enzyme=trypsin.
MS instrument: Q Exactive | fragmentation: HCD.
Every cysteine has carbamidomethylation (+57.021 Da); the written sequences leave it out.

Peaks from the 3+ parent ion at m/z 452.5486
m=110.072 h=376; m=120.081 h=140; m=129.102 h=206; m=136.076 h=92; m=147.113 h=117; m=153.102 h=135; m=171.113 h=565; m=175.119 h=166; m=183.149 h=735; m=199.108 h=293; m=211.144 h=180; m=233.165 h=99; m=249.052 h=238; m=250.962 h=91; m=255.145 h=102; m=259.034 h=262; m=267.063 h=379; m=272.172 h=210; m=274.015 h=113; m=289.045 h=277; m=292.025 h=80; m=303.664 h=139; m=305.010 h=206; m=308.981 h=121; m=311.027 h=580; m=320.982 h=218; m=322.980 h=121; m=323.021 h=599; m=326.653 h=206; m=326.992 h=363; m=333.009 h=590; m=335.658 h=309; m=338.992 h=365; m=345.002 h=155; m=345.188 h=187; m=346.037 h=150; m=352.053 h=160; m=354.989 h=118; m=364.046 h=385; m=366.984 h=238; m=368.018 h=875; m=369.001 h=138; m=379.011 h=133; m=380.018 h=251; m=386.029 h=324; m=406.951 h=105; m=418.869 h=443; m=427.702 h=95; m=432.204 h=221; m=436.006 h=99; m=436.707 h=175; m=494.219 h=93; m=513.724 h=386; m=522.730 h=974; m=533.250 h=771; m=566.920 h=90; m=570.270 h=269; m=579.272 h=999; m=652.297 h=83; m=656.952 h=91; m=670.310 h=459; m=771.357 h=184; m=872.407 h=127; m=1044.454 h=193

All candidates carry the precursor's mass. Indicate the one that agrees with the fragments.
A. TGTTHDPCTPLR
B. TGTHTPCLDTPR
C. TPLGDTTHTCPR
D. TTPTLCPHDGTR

TPLGDTTHTCPR, listed as C. Matched b and y ions per candidate: 1 for A, 2 for B, 14 for C and 2 for D.

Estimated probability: 0.99
Matched peaks:
y(1)+: 175.119
y(2)+: 272.172
y(3)+: 432.204
y(4)+: 533.250
y(5)+: 670.310
y(5)++: 335.658
y(6)+: 771.357
y(7)+: 872.407
y(7)++: 436.707
y(8)++: 494.219
y(9)+: 1044.454
y(9)++: 522.730
y(10)++: 579.272
y(11)+++: 418.869
b(2)+: 199.108
y(2)-NH3+: 255.145
y(5)-H2O+: 652.297
y(5)-H2O++: 326.653
y(7)-H2O++: 427.702
y(9)-H2O++: 513.724
y(10)-H2O++: 570.270
a(2)+: 171.113
PL-CO internal: 183.149
PL internal: 211.144
immonium H: 110.072